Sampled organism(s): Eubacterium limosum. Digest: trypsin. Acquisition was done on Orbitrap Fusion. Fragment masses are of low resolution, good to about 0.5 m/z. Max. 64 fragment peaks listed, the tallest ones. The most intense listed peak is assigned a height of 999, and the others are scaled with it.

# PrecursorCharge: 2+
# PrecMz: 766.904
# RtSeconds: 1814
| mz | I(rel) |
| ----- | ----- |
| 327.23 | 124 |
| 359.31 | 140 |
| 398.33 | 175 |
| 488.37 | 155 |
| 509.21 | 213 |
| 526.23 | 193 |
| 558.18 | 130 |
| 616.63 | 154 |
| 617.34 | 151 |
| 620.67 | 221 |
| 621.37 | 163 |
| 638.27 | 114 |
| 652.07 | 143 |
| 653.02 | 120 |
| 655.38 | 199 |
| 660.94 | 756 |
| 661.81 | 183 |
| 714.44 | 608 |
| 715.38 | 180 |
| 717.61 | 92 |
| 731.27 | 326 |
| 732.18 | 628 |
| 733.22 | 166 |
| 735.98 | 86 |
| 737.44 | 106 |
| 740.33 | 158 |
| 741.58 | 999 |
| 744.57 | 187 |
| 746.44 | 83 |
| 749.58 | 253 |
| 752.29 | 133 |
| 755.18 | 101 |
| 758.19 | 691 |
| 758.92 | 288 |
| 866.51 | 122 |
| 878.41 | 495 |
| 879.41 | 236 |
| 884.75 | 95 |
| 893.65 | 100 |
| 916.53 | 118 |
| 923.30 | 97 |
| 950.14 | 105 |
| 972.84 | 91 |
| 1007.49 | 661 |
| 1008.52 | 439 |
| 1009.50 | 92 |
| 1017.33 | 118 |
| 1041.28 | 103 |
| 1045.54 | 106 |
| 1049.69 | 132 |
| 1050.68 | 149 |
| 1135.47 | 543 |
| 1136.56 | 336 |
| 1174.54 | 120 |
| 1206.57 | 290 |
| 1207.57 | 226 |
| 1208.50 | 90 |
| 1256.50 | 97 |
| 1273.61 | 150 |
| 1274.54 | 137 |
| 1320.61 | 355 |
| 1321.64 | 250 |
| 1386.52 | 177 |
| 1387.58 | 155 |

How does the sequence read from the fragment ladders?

The precursor's neutral mass is 1531.793 Da, given m/z 766.904 and charge 2+.

The y ladder begins at 19.018 (water plus a proton) and is read from the C-terminus:
y? 359.31: +340.29 = residues not identified by this step
y? 488.37: +129.06 = E
y? 617.34: +128.97 = E
y? 731.27: +113.93 = N
y? 878.41: +147.14 = F
y? 1007.49: +129.08 = E
y? 1135.47: +127.98 = K/Q
y? 1206.57: +71.10 = A
y? 1320.61: +114.04 = N
MH+ exceeds the last y ion by 212.19, corresponding to a gap consistent with D + P, or L/I + V

b series (read from the N-terminus; start 1.007, a proton):
b? 327.23: +326.22 = possibly Y + Y
b? 398.33: +71.10 = A
b? 526.23: +127.90 = K/Q
b? 655.38: +129.15 = E
b? 916.53: +261.15 = a gap consistent with C(+57.02) + T, or F + N, or M(+15.99) + N
b? 1045.54: +129.01 = E
b? 1174.54: +129.00 = E
b? 1273.61: +99.07 = V
b? 1386.52: +112.91 = L/I
End of the b ladder to MH+ - H2O: 128.27 = K/Q

What the steps support is <212.19>NA(K/Q)EFNEEVL(K/Q); they leave the rest open. Mass does not tell L from I, so L stands for either.

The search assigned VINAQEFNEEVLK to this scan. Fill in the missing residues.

VI accounts for the 212.19 gap (calc. 212.152).
Peptide mass: 1531.788 Da (calculated).

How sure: 0.99
What each peak is:
660.94  y11^2
758.19  p-18^2
1007.49  y8
1135.47  y9
878.41  y7
1008.52  y8 13C
1320.61  y11
1136.56  y9 13C
731.27  y6
1206.57  y10
1321.64  y11 13C
879.41  y7 13C
1207.57  y10 13C
509.21  b5-17
655.38  b6
526.23  b5
1386.52  b12
398.33  b4
488.37  y4
1387.58  b12 13C
617.34  y5
1273.61  b11
359.31  y3
1274.54  b11 13C
327.23  b3
1174.54  b10
916.53  b8
638.27  b6-17
1045.54  b9
1256.50  b11-17
717.61  y12^2